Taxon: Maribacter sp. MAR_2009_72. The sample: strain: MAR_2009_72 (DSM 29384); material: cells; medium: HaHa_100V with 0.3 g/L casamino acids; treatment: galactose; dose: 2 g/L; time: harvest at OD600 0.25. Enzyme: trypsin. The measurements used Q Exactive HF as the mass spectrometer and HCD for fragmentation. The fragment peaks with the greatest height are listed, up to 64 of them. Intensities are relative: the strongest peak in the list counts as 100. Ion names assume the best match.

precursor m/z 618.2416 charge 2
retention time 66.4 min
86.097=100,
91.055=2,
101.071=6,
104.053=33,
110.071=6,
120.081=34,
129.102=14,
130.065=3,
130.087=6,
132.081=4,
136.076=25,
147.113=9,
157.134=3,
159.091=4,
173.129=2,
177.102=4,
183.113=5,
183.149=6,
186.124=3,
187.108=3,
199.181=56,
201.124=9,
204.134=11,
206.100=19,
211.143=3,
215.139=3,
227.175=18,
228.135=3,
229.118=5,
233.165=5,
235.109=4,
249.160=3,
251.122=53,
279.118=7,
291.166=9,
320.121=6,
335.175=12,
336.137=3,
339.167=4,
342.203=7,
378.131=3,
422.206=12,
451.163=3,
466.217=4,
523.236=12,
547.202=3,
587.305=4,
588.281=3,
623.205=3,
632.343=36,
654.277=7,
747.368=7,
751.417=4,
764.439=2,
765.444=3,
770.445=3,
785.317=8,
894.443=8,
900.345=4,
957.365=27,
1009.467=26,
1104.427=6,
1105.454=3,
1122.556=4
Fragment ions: 147.113 is y1+; 204.134 is y2+; 335.175 is y3+; 466.217 is y4+; 523.236 is y5+; 654.277 is y6+; 785.317 is y7+; 900.345 is y8+; 957.365 is y9+; 1104.427 is y10+; 279.118 is b2+; 336.137 is b3+; 451.163 is b4+; 129.102 is y1-H2O+; 130.087 is y1-NH3+; 186.124 is y2-H2O+; 187.108 is y2-NH3+; 251.122 is a2+; 104.053 is imm. M; 120.081 is imm. F
Candidate: MFGDMMGMMGK, secure, 99%
PTMs: none
Formula: C50H82N12O14S5
Error: +0.8 ppm
Share of listed intensity explained: 37%
Cleavages seen: 10 of 10
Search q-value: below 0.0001
Residues the ladder does not order: none
Likely interfering peptide: LLDFDPIMSGK [z=2] - 227.175 is b2+; 291.166 is y3+; 342.203 is b3+; 422.206 is y4+; 632.343 is y6+; 747.368 is y7+; 894.443 is y8+; 1009.467 is y9+; 1122.556 is y10+